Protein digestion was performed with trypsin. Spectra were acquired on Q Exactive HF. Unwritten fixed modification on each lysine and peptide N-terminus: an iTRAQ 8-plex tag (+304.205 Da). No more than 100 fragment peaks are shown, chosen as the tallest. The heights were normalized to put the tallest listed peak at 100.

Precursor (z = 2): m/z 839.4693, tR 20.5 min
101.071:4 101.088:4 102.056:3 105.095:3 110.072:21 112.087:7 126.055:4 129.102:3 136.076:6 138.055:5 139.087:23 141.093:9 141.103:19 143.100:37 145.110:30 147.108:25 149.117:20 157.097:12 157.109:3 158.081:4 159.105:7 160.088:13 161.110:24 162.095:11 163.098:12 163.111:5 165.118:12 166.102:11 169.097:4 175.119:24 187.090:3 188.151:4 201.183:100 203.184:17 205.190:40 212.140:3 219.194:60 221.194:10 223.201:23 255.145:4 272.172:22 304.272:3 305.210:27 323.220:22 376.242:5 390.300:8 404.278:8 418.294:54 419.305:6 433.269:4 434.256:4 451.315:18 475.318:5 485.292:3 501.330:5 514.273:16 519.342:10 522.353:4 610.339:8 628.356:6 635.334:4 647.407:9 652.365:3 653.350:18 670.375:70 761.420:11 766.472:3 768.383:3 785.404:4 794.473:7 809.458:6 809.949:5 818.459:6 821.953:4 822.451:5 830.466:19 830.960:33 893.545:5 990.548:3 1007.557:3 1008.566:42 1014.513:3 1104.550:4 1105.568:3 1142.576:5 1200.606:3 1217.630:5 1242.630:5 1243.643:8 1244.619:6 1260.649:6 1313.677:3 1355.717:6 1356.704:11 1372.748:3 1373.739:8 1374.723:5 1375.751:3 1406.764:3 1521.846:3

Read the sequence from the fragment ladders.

The precursor ion at m/z 839.4693 carries charge 2+, so its neutral mass is 1676.924 Da.

y series read C-terminus first; origin at water plus a proton (19.018):
y1 175.119: +156.101 = R
y2 272.172: +97.053 = P
y4 485.292: +213.120 = tentatively G + R, or N + V, order unknown
y6 670.375: +185.083 = tentatively A + N, or G + Q, order unknown
y7 785.404: +115.029 = D
y ion 1260.649: +475.245 = a stretch that the mass alone does not identify
The gap from the last y ion to the whole peptide (MH+) is 417.28, which corresponds to L/I with the terminal +304.21

In the b series, reading runs from the N-terminus and begins at a proton (1.007):
b1 418.294: +417.287 = L/I with the terminal +304.21
b2 519.342: +101.048 = T
b3 647.407: +128.065 = Q
b4 794.473: +147.066 = F
b5 893.545: +99.072 = V
b6 1008.566: +115.021 = D
b ion 1406.764: +398.198 = a stretch that the mass alone does not identify
The gap from the last b ion to the whole peptide (MH+, less water) is 253.16, which corresponds to tentatively P + R, order unknown

Result: LTQFVD(185.083 Da)(213.120 Da)PR, incomplete where a mass is shown. Any L could be I.

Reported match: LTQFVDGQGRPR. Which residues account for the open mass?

185.083: GQ, 185.080 by calculation
213.120: GR, 213.123 by calculation
Peptide mass: 1676.927 Da (calculated).

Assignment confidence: very strong
Peak identities: immonium Q (101.071), immonium R-NH3 (112.087), y1-H2O (157.109), y1 (175.119), y2-NH3 (255.145), y2 (272.172), tag ion (305.210), a1 (390.300), b1 (418.294), y4 (485.292), b2-H2O (501.330), b2 (519.342), b3 (647.407), y6-NH3 (653.350), y6 (670.375), a4 (766.472), y7-NH3 (768.383), y7 (785.404), b4 (794.473), p-H2O++ (830.466), p-NH3++ (830.960), b5 (893.545), b6-H2O (990.548), b6 (1008.566), y9-NH3 (1014.513), y10-NH3 (1142.576), y11-H2O (1242.630), y11-NH3 (1243.643), y11 (1260.649), b10 (1406.764)